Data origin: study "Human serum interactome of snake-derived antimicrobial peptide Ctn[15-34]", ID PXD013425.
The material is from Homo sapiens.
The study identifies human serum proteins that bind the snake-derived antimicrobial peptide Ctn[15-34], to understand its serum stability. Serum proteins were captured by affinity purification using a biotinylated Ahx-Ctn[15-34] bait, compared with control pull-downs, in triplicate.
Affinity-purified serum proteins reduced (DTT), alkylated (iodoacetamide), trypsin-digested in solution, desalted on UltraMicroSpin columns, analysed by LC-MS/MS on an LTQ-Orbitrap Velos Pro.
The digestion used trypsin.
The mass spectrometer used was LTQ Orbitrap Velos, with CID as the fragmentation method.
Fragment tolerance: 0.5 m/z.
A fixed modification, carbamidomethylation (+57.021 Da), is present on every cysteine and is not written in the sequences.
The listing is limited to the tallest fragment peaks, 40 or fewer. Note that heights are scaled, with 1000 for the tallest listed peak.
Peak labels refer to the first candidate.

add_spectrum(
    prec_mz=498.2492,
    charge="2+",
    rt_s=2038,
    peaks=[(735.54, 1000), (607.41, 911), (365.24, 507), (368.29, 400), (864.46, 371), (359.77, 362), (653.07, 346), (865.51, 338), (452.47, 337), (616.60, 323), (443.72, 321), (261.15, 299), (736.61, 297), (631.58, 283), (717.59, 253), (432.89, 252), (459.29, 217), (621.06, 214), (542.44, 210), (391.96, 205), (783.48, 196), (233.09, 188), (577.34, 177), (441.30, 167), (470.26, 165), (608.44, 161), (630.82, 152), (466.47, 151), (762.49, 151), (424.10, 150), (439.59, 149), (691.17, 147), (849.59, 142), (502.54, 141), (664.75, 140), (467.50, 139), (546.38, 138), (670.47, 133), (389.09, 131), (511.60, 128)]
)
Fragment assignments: y6 735.54, y5 607.41, y3 365.24, y6²⁺ 368.29, y7 864.46, b2 261.15, y6 isotope 736.61, y7²⁺ 432.89, a2 233.09, y5 isotope 608.44, b6 762.49, b7 849.59
Peptide call: MEKLEMSK (secure)
Elemental formula: C41H74N10O14S2
Calculated monoisotopic mass: 994.4827 Da
Precursor error: +1.1 ppm
Intensity explained: 45%
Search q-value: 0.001
Precursor neutral mass: 994.484 Da